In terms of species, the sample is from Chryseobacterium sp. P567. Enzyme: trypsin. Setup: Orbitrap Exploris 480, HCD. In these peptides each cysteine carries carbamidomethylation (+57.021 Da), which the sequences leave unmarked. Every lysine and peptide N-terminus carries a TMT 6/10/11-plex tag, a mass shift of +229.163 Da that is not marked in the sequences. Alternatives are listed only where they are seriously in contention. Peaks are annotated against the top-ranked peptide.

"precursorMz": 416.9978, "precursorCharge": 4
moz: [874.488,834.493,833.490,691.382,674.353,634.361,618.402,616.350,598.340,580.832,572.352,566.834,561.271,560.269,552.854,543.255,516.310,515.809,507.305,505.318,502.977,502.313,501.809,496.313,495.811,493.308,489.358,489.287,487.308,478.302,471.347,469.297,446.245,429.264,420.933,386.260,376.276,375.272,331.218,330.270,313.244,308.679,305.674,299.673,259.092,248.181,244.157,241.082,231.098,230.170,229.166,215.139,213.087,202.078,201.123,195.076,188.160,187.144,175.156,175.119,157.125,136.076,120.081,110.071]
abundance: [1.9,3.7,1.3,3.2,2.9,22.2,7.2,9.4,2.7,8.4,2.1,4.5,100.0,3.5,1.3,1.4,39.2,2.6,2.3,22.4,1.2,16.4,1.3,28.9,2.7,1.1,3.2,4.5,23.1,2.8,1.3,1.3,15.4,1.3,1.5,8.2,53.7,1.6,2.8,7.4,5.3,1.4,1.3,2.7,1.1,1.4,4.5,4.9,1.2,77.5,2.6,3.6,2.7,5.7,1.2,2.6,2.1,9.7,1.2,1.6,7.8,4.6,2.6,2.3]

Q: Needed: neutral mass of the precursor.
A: 1663.962 Da, the result of (m/z minus 1.00728) times 4.

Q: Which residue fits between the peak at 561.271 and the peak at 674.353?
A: Taking the difference yields 113.082, in agreement with leucine or isoleucine (L/I), residue mass 113.084.

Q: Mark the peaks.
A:
- y1, 376.276
- y2, 505.318
- y3, 634.361
- y4^2, 496.313
- y5^2, 552.854
- b1, 331.218
- b2, 446.245
- b3, 561.271
- b4, 674.353
- b5^2, 516.310
- b6^2, 580.832
- y2-H2O, 487.308
- y2-H2O^2, 244.157
- y3-H2O, 616.350
- y3-H2O^2, 308.679
- b3-H2O, 543.255
- b5-H2O^2, 507.305
- int(EE-CO), 231.098
- int(EE-H2O), 241.082
- int(EE), 259.092
- int(LK), 471.347
- intact tag, 230.170

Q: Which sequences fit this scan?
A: TDDLKEEK (confidence 0.99)

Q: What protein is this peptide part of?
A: Isoleucine--tRNA ligase (ileS, A0AAD0YX32, Chryseobacterium indologenes), residues 529 to 536.

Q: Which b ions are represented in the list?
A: b1, b2, b3, b4, b5 and b6.

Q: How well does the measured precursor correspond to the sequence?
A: Referenced to the computed m/z of 416.9973, the error is +1.2 ppm.